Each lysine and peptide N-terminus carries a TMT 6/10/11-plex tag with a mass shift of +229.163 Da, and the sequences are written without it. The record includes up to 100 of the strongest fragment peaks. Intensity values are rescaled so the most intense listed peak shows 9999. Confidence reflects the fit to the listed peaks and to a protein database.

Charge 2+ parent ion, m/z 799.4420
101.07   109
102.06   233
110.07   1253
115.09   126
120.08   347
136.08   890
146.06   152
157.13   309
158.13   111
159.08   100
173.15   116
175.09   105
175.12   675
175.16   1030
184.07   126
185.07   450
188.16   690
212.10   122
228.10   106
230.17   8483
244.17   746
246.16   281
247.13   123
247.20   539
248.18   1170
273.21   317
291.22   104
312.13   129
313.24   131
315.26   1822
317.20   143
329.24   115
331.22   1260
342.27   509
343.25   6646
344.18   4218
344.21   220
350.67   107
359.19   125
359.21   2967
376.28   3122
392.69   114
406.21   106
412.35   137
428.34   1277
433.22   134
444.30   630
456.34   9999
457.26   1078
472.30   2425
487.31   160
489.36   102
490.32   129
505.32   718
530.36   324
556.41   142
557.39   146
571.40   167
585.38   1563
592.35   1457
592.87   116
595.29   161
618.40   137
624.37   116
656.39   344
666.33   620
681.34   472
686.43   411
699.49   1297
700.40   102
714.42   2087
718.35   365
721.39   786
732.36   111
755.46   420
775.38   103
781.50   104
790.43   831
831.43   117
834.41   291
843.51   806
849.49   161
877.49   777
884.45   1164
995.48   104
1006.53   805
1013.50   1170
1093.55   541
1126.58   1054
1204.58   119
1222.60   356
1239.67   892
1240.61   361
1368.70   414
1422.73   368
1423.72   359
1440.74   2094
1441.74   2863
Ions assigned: immonium E at 102.06 | immonium Y at 136.08 | intact tag at 230.17 | a1 at 331.22 | b1 at 359.21 | y1 at 376.28 | a2 at 444.30 | b2 at 472.30 | y2-H2O at 487.31 | y2 at 505.32 | a3 at 557.39 | b3 at 585.38 | y3 at 592.35 | a4 at 686.43 | b4 at 714.42 | y4 at 721.39 | parent-H2O(2+) at 790.43 | a5 at 849.49 | b5 at 877.49 | y5 at 884.45 | y6-H2O at 995.48 | b6 at 1006.53 | y6 at 1013.50 | b7 at 1093.55 | y7 at 1126.58 | b8 at 1222.60 | y8 at 1239.67
Match: ELLEYESEK
Estimated confidence: almost certain
Mods: only the fixed ones
Formula: C66[13C]8H118N12[15N]2O24
Mass error: +2.6 ppm
Intensity explained: 42%
Bonds covered: 8 of 8
Measured neutral mass: 1596.869 Da

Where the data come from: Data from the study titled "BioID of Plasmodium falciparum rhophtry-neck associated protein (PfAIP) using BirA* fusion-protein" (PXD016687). Sampled organism(s): Plasmodium falciparum. Digest: trypsin.